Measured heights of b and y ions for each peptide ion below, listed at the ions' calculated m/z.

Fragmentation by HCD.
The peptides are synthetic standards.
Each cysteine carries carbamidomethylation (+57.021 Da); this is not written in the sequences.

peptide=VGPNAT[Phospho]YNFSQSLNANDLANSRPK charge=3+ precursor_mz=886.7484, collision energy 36
147.113 21 y1
157.097 11 b2
244.166 27 y2
254.150 6 b3
439.230 10 b5
487.299 23 y4
543.289 6 y10++
601.342 59 y5
672.379 100 y6
785.463 86 y7
897.350 12 b8
900.490 45 y8
1014.533 79 y9
1085.570 62 y10
1199.613 93 y11
1312.697 17 y12
1399.729 30 y13

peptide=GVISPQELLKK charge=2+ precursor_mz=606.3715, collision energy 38
147.113 31 y1
157.097 56 b2
270.181 29 b3
275.208 35 y2
357.213 12 b4
379.742 2 y6++
388.292 23 y3
428.269 74 y7++
471.785 21 y8++
501.376 25 y4
582.325 6 b6
630.419 31 y5
711.367 2 b7
758.477 24 y6
855.530 100 y7
942.562 76 y8
1055.646 22 y9

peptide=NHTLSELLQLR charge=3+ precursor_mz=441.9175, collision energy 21
175.119 7 y1
208.634 2 y3++
252.109 6 b2
265.176 21 y4++
277.140 3 b5++
288.203 21 y2
321.719 13 y5++
341.661 4 b6++
353.157 4 b3
398.203 11 b7++
416.262 100 y3
454.745 3 b8++
466.241 14 b4
529.346 94 y4
553.273 9 b5
642.430 26 y5
682.315 73 b6
771.472 4 y6
795.400 49 b7
908.484 3 b8